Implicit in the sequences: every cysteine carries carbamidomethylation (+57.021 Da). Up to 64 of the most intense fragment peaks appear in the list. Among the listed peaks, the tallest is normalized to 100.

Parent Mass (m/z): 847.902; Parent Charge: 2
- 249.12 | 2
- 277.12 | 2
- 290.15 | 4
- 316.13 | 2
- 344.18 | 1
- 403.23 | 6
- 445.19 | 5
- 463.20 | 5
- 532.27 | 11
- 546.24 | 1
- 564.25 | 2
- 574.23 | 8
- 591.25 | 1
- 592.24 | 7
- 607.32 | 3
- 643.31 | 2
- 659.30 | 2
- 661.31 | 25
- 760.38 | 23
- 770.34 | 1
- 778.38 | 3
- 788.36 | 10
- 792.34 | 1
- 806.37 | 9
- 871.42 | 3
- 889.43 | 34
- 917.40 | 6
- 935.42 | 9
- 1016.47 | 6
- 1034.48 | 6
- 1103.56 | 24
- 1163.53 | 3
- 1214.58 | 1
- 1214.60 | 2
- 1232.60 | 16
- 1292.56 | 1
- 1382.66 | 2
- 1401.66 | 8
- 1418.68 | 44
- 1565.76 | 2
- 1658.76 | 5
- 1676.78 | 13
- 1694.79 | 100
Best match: EFWEK[hydroxyisobutyryl]EVEEIDR - 0.90
Mods: hydroxyisobutyrylation on K5; Elemental formula: C76H111N17O27; Calculated mass: 1693.7835 Da; Explained intensity: 93%; Bonds covered: 10 of 11; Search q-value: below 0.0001; Source protein: Phosphoenolpyruvate carboxykinase, cytosolic [GTP] (Pck1, Q9Z2V4); Protein positions: 583-594; Organism: Mus musculus
What each peak is: 290.15 y2, 403.23 y3, 532.27 y4, 661.31 y5, 760.38 y6, 889.43 y7, 1103.56 y8, 1232.60 y9, 1418.68 y10, 1565.76 y11, 277.12 b2, 463.20 b3, 592.24 b4, 806.37 b5, 935.42 b6, 1034.48 b7, 1163.53 b8, 1292.56 b9, 643.31 y5-H2O, 871.42 y7-H2O, 1214.58 y9-H2O, 1401.66 y10-NH3, 445.19 b3-H2O, 574.23 b4-H2O, 788.36 b5-H2O, 917.40 b6-H2O, 1016.47 b7-H2O, 249.12 a2, 564.25 a4, 778.38 a5, 1694.79 prec, 316.13 internal WE, 344.18 internal EK[hydroxyisobutyryl], 659.30 internal WEK[hydroxyisobutyryl]E

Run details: The analysed material came from Mus musculus. Experimental condition: material: kidney. The protease used was trypsin. Data were collected on timsTOF Pro. Charge deconvolution was applied to those fragments whose charge was readable.